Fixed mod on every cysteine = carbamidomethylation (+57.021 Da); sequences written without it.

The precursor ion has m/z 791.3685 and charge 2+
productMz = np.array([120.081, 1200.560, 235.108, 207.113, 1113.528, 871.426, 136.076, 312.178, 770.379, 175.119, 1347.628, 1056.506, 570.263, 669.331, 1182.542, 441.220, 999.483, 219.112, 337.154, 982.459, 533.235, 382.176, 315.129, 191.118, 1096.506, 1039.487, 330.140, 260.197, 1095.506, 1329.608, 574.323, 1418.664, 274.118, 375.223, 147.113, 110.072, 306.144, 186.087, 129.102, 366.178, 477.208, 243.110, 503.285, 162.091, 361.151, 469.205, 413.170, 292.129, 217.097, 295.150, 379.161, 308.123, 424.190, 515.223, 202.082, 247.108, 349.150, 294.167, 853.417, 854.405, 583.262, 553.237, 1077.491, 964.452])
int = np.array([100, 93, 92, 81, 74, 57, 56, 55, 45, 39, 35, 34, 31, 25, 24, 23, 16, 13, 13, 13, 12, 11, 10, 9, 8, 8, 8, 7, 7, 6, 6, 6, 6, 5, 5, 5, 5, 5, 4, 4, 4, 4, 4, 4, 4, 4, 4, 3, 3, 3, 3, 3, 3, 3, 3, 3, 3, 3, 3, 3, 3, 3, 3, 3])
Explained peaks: y1 175.119, y2 312.178, y3 441.220, y4 570.263, y5 669.331, y6 770.379, y7 871.426, y8 999.483, y9 1056.506, y10 1113.528, y11 1200.560, y12 1347.628, y13 1418.664, b2 235.108, b3 382.176, b4 469.205, y2-H2O 294.167, y2-NH3 295.150, y3-NH3 424.190, y4-NH3 553.237, y7-H2O 853.417, y7-NH3 854.405, y8-NH3 982.459, y9-NH3 1039.487, y10-NH3 1096.506, y11-H2O 1182.542, y12-H2O 1329.608, b2-H2O 217.097, a2 207.113, internal GQ 186.087, internal AF-CO 191.118, internal SGG 202.082, internal AF 219.112, internal GGQ 243.110, internal FSG-H2O 274.118, internal FSG 292.129, internal AFS 306.144, internal SGGQ 330.140, internal FSGG 349.150, imm H 110.072, imm F 120.081, imm Y 136.076
Proposed sequence: YAFSGGQTTVEEHR
ID confidence: high
Chemical formula: C68H100N20O24; Calculated monoisotopic mass: 1580.7219 Da; Mass error: +0.3 ppm; Residues the ladder does not order: none

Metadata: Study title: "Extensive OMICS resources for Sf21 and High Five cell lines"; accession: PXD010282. The study's record names Spodoptera frugiperda and Trichoplusia ni. Conditions of this sample: strain: Sf21; material: cells; extract: tryptic peptides, high pH reversed-phase prefractionated; method: MaxQuant Andromeda peak list, HCD FTMS. Cleaved with trypsin. The software merged each recognised isotope cluster into one peak at charge 1.